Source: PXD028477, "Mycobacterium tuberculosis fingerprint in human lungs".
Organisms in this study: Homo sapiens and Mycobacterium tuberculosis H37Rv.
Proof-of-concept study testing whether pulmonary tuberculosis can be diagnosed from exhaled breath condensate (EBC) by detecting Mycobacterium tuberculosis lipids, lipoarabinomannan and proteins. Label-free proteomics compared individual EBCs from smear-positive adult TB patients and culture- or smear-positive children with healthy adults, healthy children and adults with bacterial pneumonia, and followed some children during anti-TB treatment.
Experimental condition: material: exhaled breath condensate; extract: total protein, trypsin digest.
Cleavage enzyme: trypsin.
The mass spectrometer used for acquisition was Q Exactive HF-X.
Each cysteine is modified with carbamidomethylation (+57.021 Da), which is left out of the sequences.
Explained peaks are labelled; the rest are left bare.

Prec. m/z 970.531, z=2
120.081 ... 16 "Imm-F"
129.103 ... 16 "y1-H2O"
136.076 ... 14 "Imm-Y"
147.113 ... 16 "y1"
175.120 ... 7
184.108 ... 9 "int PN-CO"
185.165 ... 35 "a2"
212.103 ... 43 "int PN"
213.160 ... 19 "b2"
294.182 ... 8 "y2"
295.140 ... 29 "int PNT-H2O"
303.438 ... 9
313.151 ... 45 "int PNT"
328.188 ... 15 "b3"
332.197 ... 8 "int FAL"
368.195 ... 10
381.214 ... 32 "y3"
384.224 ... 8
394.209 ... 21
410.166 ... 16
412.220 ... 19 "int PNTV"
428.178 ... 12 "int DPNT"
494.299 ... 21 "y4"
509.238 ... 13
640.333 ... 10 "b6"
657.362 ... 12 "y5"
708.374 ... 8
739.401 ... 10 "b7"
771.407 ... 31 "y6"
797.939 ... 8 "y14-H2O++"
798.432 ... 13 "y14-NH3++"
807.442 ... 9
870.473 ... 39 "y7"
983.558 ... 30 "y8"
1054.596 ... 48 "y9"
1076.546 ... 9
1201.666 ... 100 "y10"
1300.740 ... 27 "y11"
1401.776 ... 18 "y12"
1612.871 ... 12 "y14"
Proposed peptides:
1. VLDPNTVFALVNYISFK (very strong)
PTMs: none | Formula: C93H142N20O25 | Calculated mass: 1939.0455 Da | Residues the ladder does not order: V1-L2, P4-N5